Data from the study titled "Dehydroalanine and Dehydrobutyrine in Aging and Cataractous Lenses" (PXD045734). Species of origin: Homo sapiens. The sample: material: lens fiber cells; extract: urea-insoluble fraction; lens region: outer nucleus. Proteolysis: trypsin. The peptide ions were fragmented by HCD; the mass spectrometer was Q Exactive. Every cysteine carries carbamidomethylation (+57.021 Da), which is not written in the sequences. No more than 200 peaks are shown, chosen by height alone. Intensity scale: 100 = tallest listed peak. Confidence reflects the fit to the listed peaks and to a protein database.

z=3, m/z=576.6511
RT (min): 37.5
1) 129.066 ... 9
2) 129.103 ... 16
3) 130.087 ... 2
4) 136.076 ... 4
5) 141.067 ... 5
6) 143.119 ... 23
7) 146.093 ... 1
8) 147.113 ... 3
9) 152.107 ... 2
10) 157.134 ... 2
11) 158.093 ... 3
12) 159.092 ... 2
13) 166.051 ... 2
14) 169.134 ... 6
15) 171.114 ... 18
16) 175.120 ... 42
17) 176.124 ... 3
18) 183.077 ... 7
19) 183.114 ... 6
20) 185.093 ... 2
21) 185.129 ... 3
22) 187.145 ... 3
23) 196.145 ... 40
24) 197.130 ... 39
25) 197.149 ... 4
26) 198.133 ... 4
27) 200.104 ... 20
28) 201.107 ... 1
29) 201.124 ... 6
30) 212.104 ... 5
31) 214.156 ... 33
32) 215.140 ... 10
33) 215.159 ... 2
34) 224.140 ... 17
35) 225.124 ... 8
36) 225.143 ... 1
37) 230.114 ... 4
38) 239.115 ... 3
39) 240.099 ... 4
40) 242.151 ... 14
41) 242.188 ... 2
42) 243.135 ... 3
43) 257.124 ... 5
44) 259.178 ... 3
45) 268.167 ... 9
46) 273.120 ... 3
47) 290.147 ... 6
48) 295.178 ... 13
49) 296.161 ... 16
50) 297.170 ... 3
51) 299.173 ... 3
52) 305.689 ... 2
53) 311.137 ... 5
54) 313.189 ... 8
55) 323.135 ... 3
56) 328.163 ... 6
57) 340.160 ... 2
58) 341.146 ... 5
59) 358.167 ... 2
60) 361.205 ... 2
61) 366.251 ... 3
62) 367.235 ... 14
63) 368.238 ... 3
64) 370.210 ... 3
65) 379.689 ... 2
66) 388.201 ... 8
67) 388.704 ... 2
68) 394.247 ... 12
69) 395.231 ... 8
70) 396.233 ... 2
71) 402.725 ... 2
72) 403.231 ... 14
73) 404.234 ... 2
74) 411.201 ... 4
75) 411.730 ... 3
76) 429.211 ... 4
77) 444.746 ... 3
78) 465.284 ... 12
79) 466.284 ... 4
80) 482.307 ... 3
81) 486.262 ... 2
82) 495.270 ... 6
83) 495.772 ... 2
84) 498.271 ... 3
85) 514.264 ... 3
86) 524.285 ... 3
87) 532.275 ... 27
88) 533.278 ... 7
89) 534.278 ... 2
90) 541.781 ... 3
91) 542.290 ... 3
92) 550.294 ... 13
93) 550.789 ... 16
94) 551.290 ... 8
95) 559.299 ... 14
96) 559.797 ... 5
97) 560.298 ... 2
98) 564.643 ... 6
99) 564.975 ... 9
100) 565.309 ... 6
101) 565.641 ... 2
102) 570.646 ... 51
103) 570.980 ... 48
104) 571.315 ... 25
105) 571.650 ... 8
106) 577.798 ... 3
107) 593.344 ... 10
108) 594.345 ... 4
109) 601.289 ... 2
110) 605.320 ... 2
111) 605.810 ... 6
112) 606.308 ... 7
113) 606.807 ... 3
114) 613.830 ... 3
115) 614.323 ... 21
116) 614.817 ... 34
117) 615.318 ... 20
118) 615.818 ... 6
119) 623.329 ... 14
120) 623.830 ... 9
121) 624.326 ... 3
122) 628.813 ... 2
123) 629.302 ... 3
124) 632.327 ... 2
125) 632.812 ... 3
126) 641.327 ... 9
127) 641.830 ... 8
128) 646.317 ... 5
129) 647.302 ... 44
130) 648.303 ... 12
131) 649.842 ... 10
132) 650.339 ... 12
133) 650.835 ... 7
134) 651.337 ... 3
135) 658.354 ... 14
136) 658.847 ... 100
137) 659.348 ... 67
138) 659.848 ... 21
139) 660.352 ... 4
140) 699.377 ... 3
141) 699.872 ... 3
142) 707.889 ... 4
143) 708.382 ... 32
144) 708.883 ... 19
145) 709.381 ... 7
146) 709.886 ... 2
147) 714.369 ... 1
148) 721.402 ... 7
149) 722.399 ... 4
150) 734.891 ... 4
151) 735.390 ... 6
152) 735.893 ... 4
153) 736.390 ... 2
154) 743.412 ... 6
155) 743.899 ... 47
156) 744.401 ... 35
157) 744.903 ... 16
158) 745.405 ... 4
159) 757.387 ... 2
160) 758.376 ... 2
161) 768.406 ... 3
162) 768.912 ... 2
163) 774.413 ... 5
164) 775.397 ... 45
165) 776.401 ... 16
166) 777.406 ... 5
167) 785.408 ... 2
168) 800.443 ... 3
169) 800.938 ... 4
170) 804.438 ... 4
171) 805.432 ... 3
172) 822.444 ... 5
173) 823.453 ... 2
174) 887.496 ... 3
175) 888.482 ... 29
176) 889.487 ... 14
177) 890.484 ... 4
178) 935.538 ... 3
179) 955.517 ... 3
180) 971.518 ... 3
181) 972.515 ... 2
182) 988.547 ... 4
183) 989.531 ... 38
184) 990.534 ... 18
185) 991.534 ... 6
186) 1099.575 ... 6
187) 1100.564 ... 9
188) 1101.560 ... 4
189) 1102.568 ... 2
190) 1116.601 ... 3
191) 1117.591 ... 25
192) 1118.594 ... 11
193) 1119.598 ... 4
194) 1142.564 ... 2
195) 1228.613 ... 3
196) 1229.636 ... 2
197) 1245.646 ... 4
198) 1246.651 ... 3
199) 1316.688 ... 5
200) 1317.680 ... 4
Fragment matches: y1 +R = 175.120, y2 +D = 290.147, y3 +L = 403.231, y4 +E = 532.275, y5 +N[Deamidated] = 647.302, y6 +K = 775.397, y6++ = 388.201, y7 +L = 888.482, y7++ = 444.746, y8 +T = 989.531, y8++ = 495.270, y9 +Q = 1117.591, y9++ = 559.299, y10 +Q = 1245.646, y10++ = 623.329, y11 +A = 1316.688, y11++ = 658.847, y12++ +V = 708.382, y13++ +A = 743.899, y14++ +L = 800.443, b2 +QL = 242.151, b3 +A = 313.189, y1-NH3 = 158.093, y2-NH3 = 273.120, y4-H2O = 514.264, y6-H2O = 757.387, y6-NH3 = 758.376, y6-NH3++ = 379.689, y8-H2O = 971.518, y8-H2O++ = 486.262, y9-H2O = 1099.575, y9-NH3 = 1100.564, y9-H2O++ = 550.294, y9-NH3++ = 550.789, y10-NH3 = 1228.613, y10-H2O++ = 614.323, y10-NH3++ = 614.817, y11-H2O++ = 649.842, y11-NH3++ = 650.339, y12-H2O++ = 699.377, y13-H2O++ = 734.891, y13-NH3++ = 735.390, b2-H2O = 224.140, b2-NH3 = 225.124, b3-H2O = 295.178, b3-NH3 = 296.161, b4-H2O = 394.247, b4-NH3 = 395.231, b5-H2O = 465.284, b6-H2O = 593.344, b7-H2O = 721.402, b8-H2O = 822.444, b9-H2O = 935.538, b14-H2O++ = 768.406, a2 = 214.156, precursor-H2O+++ = 570.646, internal AV-CO = 143.119, internal LA-CO = 157.134, internal AV = 171.114, internal LA = 185.129, internal TL-CO = 187.145, internal TL-H2O = 197.130, internal AQ = 200.104, internal QT-H2O = 212.104, internal TL = 215.140, internal QT = 230.114, internal LK = 242.188, internal EL = 243.135, internal QQ = 257.124, internal VAQ = 299.173, internal AQQ = 328.163, internal AVAQ = 370.210, internal AQQT = 429.211, y1 M+1 = 176.124, internal TL-H2O M+1 = 198.133, internal AQ M+1 = 201.107, a2 M+1 = 215.159, b2-H2O M+1 = 225.143, y6++ M+1 = 388.704, b4-NH3 M+1 = 396.233, y3 M+1 = 404.234, b5-H2O M+1 = 466.284, y8++ M+1 = 495.772, y4 M+1 = 533.278, y4 M+2 = 534.278, y9-NH3++ M+1 = 551.290, y9++ M+1 = 559.797, y9++ M+2 = 560.298, precursor-H2O+++ M+1 = 570.980, precursor-H2O+++ M+2 = 571.315, precursor-H2O+++ M+3 = 571.650, b6-H2O M+1 = 594.345, y10-NH3++ M+1 = 615.318, y10-NH3++ M+2 = 615.818, y10++ M+1 = 623.830, y10++ M+2 = 624.326, y5 M+1 = 648.303, y11-NH3++ M+1 = 650.835, y11-NH3++ M+2 = 651.337, y11++ M+1 = 659.348, y11++ M+2 = 659.848, y11++ M+3 = 660.352, y12++ M+1 = 708.883, y12++ M+2 = 709.381, y12++ M+3 = 709.886, b7-H2O M+1 = 722.399, y13-NH3++ M+1 = 735.893, y13-NH3++ M+2 = 736.390, y13++ M+1 = 744.401, y13++ M+2 = 744.903, y13++ M+3 = 745.405, b14-H2O++ M+1 = 768.912, y6 M+1 = 776.401, y6 M+2 = 777.406, y14++ M+1 = 800.938, b8-H2O M+1 = 823.453, y7 M+1 = 889.487, y7 M+2 = 890.484, y8-H2O M+1 = 972.515, y8 M+1 = 990.534, y8 M+2 = 991.534, y9-NH3 M+1 = 1101.560, y9-NH3 M+2 = 1102.568, y9 M+1 = 1118.594, y9 M+2 = 1119.598, y10 M+1 = 1246.651, y11 M+1 = 1317.680
Proposed peptide: QLAVAQQTLKN[Deamidated]ELDR, very high, 99%
Mods: deamidation on N11 | Formula: C73H126N22O26 | Theoretical neutral mass: 1726.9214 Da | Mass error: +5.8 ppm | Intensity explained: 81% | Bonds covered: 14 of 14 | Protein match: Filensin (BFSP1, Q12934)